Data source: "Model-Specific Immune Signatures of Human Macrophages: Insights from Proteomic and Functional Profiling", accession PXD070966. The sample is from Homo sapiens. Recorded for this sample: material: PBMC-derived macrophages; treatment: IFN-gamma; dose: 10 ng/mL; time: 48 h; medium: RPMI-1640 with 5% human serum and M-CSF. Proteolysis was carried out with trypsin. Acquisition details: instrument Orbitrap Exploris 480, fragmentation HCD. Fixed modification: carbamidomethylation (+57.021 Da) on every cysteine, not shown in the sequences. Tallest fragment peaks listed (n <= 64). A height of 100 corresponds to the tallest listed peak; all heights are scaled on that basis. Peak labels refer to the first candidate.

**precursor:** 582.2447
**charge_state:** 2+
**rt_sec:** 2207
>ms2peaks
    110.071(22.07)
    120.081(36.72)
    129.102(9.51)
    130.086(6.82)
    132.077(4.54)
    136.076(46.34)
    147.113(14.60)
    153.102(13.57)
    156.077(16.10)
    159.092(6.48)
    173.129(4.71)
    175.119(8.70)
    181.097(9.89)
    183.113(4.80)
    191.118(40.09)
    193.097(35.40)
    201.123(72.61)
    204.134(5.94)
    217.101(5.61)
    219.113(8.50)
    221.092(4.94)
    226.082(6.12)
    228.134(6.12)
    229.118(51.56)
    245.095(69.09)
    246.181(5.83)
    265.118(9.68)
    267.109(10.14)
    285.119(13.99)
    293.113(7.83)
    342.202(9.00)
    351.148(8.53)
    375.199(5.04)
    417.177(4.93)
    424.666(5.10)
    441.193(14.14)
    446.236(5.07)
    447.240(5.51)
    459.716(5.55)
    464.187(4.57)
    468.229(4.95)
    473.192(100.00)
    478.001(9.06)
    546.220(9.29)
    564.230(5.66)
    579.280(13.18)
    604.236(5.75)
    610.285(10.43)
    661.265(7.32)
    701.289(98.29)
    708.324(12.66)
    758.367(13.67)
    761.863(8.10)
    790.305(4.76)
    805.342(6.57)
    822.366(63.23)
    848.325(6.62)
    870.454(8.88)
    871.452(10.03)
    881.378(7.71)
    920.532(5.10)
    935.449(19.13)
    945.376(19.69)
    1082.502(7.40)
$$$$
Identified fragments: y8(2+) 473.19, y6 701.29, a2 191.12, imm. F 120.08, imm. H 110.07, y8 945.38, y1 156.08, y8-64(2+) 441.19, y2 285.12, y2-18 267.11, internal PGFDE 546.22, y6(2+) 351.15, b2 219.11, y8-64 881.38, internal PM[+15.9949]PGFD 661.27, y7 848.33, y5 604.24, y7(2+) 424.67, internal PGFD 417.18, y8-18(2+) 464.19
Peptide call: AFPM[+15.9949]PGFDEH
P(correct): 0.99
Modifications: oxidation on M4; Molecular formula: C53H70N12O16S; Calculated monoisotopic mass: 1162.4753 Da; Intensity explained: 41%; Cleavages seen: 6 of 9; Taxon: Homo sapiens; Measured neutral mass: 1162.475 Da
Another precursor seems to contribute: DLINEAM[+15.9949]DVK (2+, m/z 582.28): y1 147.11, b2 229.12, y2 246.18, b3 342.20, y5 579.28, y6 708.32, y7 822.37, y8 935.45